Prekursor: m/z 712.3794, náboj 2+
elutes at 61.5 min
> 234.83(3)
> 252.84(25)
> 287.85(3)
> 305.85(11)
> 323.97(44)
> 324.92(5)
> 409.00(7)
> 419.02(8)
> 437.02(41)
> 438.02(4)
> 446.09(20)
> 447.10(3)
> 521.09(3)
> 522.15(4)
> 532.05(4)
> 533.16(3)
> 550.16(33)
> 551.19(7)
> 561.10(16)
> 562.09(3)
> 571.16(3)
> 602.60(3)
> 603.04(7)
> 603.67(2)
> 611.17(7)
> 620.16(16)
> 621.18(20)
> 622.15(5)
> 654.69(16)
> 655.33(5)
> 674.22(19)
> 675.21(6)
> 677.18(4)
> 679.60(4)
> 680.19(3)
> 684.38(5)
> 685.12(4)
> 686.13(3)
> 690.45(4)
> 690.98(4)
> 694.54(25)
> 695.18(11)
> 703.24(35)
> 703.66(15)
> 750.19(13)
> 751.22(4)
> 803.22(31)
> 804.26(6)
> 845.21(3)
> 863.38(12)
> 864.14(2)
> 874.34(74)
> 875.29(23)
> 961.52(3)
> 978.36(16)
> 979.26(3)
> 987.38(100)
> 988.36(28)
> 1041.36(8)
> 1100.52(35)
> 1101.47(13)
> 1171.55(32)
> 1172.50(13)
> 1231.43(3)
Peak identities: 446.09 y4+; 561.10 y5+ +D; 674.22 y6+ +I; 803.22 y7+ +E; 874.34 y8+ +A; 987.38 y9+ +I; 1100.52 y10+ +I; 1171.55 y11+ +A; 654.69 y12++ +H; 252.84 b2+ +DH; 323.97 b3+ +A; 437.02 b4+ +I; 550.16 b5+ +I; 621.18 b6+ +A; 750.19 b7+ +E; 863.38 b8+ +I; 978.36 b9+ +D; 234.83 b2-H2O+; 305.85 b3-H2O+; 419.02 b4-H2O+; 532.05 b5-H2O+; 845.21 b8-H2O+; 1231.43 b12-H2O+; 409.00 a4+; 522.15 a5+; 703.24 parent-H2O++; 438.02 b4+ isotope; 447.10 y4+ isotope; 551.19 b5+ isotope; 562.09 y5+ isotope; 622.15 b6+ isotope; 675.21 y6+ isotope; 751.22 b7+ isotope; 804.26 y7+ isotope; 875.29 y8+ isotope; 979.26 b9+ isotope; 988.36 y9+ isotope; 1101.47 y10+ isotope; 1172.50 y11+ isotope
Call: DHAIIAEIDGTIR - 99%
Modified residues: none
Molecular formula: C61H102N18O21
Calculated monoisotopic mass: 1422.7467 Da
Error: -1.7 ppm
Backbone bonds with an ion: 9 of 12
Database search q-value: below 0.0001
Precursor neutral mass: 1422.744 Da
Order not fixed by the main ion series: G10-R13

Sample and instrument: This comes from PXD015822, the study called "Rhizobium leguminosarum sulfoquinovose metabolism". The material is from Rhizobium cf. leguminosarum. Protease used: trypsin. Instrument: LTQ Orbitrap Elite; fragmentation: CID. Low-resolution MS/MS; allow 0.5 m/z on fragment masses.